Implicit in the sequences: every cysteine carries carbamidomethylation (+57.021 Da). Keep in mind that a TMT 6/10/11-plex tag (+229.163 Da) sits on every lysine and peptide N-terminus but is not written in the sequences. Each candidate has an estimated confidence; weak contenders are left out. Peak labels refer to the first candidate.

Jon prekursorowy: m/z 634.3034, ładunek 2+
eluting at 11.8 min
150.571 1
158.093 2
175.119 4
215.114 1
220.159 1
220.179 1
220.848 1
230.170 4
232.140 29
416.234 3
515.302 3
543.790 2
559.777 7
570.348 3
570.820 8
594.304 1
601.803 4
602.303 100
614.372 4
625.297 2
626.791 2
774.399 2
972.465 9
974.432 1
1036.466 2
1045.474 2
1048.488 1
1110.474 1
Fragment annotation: y1-NH3 (158.093), y1 (175.119), y2-NH3 (215.114), cleaved tag (230.170), y2 (232.140), b2 (416.234), b3 (515.302), parent-CH4SO 2+ (602.303), b4 (614.372), parent-H2O 2+ (625.297), b5 (774.399), b7-CH4SO (972.465), b7 (1036.466)
Candidate: GEVVCM[Oxidation]DGR
Chance of being right: 99%
Elemental formula: C47[13C]4H87N14[15N]O18S2
Calculated mass: 1266.5899 Da
Mass error: +1.8 ppm
Explained intensity: 81%
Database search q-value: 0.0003
Source protein: Dihydropyrimidinase (hydA, A0A6P1ZKE5)
Protein positions: 431-439
Neutral mass: 1266.592 Da
Residues whose order the peaks leave open: G1-E2, M6-D7

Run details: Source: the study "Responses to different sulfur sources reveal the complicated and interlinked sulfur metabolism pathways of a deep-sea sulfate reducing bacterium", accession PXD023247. Source organism: Oceanidesulfovibrio marinus. Conditions of this sample: run type: fraction series; strain: CS1; material: cells. Protein cleavage by trypsin. Acquired on Q Exactive Plus with HCD.